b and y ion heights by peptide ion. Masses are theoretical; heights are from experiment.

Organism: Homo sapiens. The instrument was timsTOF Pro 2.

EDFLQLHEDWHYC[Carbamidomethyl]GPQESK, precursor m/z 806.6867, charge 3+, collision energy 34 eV
234.14 10 y2
392.15 7 b3
505.23 13 b4
553.24 16 y9^2
588.30 3 y5
633.29 11 b5
645.32 3 y6
646.28 29 y10^2
725.82 15 b11^2
746.37 3 b6
768.31 16 y12^2
805.35 10 y7
807.35 100 b12^2
836.84 15 y13^2
883.43 6 b7
887.37 14 b13^2
893.39 6 y14^2
957.42 6 y15^2
968.41 6 y8
1012.47 6 b8
1013.96 13 y16^2
1087.49 7 y17^2
1092.96 9 b17^2
1127.50 3 b9
1136.47 6 b18^2

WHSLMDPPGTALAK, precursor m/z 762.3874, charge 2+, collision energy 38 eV
218.15 55 y2
324.15 93 b2
331.23 19 y3
411.18 72 b3
524.26 40 b4
560.34 34 y6
754.45 78 y8
770.33 84 b6
869.47 19 y9
964.43 45 b8
1200.63 100 y12
1377.66 43 b13

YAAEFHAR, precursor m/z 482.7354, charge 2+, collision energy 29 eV
235.11 20 b2
246.16 17 y2
306.14 38 b3
383.21 54 y3
435.19 22 b4
530.28 100 y4
659.33 56 y5
719.31 31 b6
730.36 53 y6
790.35 17 b7
801.40 73 y7